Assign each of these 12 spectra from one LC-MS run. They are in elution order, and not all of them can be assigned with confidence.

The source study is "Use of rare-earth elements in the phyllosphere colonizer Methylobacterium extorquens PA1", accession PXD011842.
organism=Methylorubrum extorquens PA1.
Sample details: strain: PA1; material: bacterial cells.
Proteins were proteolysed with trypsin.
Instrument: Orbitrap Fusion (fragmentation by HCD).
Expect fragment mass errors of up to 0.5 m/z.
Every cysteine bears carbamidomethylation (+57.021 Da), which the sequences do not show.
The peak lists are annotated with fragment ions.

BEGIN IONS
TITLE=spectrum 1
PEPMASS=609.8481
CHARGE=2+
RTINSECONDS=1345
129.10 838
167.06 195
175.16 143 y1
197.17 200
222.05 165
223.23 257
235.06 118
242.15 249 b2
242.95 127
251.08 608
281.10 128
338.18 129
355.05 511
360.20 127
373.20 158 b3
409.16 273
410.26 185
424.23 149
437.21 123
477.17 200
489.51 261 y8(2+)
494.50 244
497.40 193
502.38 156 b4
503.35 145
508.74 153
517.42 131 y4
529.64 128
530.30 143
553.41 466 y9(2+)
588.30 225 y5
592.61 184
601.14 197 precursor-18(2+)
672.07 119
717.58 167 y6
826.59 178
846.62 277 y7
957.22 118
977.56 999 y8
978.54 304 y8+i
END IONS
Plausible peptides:
  LKMEEALTKR, probability 99%

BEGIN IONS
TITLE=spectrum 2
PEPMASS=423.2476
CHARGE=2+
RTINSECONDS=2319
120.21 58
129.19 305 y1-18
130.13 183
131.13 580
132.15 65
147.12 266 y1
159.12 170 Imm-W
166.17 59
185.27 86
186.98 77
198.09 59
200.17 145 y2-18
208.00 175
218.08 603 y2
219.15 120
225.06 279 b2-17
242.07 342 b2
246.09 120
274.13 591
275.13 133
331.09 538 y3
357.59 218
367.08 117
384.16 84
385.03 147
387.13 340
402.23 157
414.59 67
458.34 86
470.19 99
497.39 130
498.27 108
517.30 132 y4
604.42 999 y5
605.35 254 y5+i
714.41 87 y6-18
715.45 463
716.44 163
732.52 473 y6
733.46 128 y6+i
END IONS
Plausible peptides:
  IQSWLAK, probability 99%

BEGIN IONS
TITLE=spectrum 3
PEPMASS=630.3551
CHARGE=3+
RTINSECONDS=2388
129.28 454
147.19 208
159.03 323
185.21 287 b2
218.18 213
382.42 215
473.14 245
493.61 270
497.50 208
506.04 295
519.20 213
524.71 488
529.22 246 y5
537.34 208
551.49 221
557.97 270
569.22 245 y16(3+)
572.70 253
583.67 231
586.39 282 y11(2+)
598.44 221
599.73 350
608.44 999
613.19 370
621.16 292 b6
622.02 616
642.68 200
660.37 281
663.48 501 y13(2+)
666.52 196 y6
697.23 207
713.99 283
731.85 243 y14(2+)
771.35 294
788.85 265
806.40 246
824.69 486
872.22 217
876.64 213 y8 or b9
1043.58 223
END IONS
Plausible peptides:
  IALEHGPSAHPLHLGLAR, probability 90%

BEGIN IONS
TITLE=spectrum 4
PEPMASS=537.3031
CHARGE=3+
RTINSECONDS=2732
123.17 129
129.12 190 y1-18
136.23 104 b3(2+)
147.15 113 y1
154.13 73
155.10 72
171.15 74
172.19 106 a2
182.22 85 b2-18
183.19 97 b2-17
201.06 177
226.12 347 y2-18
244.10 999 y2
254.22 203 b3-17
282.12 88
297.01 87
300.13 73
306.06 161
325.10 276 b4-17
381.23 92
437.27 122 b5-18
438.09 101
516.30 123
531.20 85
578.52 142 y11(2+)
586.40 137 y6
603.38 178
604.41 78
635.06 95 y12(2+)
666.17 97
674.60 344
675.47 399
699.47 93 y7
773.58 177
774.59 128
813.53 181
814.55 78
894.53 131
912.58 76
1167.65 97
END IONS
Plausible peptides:
  QAAALVNKDLGGLDPK, probability 90%

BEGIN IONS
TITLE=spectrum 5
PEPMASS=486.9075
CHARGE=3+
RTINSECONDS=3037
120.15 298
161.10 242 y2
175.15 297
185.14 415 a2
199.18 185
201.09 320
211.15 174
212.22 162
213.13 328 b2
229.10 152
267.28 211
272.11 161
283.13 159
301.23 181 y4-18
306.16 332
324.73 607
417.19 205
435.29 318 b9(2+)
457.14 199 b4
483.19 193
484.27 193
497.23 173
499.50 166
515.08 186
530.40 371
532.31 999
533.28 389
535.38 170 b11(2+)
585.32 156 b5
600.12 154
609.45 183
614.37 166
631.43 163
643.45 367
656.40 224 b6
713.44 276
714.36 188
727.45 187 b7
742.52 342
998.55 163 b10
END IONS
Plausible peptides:
  LVEDQAAAAEAAGTAA, probability 90%

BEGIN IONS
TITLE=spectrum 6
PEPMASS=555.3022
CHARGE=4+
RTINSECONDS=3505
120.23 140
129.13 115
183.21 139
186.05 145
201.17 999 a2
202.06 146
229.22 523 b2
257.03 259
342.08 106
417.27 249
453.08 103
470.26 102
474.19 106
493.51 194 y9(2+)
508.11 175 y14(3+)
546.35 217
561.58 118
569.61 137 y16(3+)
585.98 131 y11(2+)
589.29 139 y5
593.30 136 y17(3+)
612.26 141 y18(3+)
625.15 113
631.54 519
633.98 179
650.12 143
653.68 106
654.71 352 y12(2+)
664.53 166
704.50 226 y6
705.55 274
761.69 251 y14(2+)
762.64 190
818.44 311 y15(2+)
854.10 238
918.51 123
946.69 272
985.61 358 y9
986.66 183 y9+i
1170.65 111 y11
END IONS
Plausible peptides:
  DLVGGAAIDVHGKPLADETLAR, probability 99%

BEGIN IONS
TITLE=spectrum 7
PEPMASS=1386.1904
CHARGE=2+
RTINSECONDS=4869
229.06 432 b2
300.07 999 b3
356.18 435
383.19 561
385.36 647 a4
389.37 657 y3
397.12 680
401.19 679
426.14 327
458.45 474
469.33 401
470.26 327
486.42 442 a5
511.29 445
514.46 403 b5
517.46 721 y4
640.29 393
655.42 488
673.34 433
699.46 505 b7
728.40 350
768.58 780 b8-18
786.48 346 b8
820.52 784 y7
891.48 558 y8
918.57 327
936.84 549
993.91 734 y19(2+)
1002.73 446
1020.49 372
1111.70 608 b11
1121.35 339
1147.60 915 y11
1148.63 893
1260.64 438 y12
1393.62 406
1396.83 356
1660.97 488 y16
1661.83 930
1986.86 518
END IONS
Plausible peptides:
  VEAITQGSPLDPATMIGAQASSEQLEK, probability 90%

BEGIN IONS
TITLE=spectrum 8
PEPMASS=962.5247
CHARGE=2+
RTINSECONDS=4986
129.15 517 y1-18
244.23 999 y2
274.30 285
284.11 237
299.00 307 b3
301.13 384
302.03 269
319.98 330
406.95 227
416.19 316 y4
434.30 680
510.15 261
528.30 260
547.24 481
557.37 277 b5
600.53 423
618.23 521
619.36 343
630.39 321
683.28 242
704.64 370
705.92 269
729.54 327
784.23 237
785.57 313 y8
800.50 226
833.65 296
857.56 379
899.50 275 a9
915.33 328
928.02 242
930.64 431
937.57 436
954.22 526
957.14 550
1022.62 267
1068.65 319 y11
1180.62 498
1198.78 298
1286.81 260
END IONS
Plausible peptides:
  KLGEEAVEAVIAAVQGDPK, probability 80%
  KLGEEAVEAVIAAVQDGPK, probability 10%

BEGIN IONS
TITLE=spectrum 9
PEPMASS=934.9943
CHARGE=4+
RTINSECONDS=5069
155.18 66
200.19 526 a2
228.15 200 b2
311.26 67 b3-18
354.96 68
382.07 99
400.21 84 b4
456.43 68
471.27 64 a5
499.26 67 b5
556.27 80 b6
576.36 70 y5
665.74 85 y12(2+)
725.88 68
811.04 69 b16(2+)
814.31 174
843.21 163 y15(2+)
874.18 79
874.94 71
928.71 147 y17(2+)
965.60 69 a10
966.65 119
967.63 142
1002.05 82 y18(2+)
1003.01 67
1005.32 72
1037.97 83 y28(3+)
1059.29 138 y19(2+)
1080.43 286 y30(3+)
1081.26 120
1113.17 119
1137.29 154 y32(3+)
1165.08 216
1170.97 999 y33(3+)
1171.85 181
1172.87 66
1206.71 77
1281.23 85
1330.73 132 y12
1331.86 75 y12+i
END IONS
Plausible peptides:
  NITAVGARPLAITDNLNFGNPEKPEVMGQLVGCLK, probability 90%

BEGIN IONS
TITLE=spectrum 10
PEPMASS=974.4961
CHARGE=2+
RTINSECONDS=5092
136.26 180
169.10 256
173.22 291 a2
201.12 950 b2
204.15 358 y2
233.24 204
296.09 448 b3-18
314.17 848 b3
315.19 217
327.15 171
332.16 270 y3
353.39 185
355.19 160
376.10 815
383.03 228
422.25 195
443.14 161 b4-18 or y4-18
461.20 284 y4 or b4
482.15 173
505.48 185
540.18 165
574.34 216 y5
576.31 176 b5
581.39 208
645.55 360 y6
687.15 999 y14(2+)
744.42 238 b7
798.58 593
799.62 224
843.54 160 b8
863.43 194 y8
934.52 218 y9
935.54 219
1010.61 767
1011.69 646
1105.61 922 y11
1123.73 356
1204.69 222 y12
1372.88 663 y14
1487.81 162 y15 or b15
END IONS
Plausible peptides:
  AELFDPAVGNAAFALEQGK, probability 99%

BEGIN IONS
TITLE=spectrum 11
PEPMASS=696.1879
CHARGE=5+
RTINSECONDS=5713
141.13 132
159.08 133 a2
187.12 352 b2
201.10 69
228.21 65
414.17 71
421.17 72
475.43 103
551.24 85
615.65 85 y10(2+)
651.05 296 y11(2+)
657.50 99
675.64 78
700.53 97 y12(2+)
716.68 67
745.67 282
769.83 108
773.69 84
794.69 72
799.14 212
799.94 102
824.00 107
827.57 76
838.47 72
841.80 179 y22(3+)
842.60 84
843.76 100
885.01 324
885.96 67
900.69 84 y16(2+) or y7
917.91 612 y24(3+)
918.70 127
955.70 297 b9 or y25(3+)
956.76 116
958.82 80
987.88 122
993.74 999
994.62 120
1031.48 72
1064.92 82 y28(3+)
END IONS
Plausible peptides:
  ADVTINIVEVRKPEIDATLVAESIAQQLERR, probability 90%

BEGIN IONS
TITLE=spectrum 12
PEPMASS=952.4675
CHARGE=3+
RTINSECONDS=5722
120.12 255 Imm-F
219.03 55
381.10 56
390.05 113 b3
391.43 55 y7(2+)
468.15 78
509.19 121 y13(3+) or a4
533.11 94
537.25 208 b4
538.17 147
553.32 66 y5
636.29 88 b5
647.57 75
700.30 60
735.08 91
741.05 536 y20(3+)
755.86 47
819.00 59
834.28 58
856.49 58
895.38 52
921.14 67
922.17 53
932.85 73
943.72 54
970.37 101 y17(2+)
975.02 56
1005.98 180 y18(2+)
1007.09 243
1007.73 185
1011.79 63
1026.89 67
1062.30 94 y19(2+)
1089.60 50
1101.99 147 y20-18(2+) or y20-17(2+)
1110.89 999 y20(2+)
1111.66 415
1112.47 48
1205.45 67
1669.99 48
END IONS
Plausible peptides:
  (-17.03)-QDYFVPLAVEEGREDETLLDHAVAR, probability 90%